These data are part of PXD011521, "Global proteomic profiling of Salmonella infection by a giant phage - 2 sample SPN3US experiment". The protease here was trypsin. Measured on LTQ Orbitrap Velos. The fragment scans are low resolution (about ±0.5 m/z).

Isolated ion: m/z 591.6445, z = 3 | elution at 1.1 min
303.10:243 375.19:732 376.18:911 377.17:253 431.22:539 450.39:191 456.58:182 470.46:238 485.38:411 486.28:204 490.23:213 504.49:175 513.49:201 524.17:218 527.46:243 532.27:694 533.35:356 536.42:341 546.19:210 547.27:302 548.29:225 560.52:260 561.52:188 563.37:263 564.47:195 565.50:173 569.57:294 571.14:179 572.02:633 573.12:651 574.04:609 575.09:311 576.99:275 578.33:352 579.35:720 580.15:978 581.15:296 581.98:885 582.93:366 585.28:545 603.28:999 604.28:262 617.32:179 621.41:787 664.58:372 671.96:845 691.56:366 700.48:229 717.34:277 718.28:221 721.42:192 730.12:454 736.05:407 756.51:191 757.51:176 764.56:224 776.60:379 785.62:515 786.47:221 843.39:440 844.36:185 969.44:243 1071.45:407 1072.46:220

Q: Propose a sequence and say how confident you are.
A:
* YPDLQIIGGNVATGAGAR, probability 0.99

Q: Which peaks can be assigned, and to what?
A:
  303.10 y3
  376.18 b3
  377.17 b3 iso1
  431.22 y5
  470.46 b9-H2O^2
  527.46 b10-H2O^2
  532.27 y6
  536.42 b10^2
  576.99 b11-H2O^2
  603.28 y7
  604.28 y7 iso1
  617.32 b5
  621.41 b12^2
  671.96 b13^2
  691.56 b14-H2O^2
  700.48 b14^2
  736.05 b15^2
  764.56 b16^2
  843.39 b7
  844.36 b7 iso1
  1071.45 b10
  1072.46 b10 iso1

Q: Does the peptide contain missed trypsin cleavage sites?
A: Zero.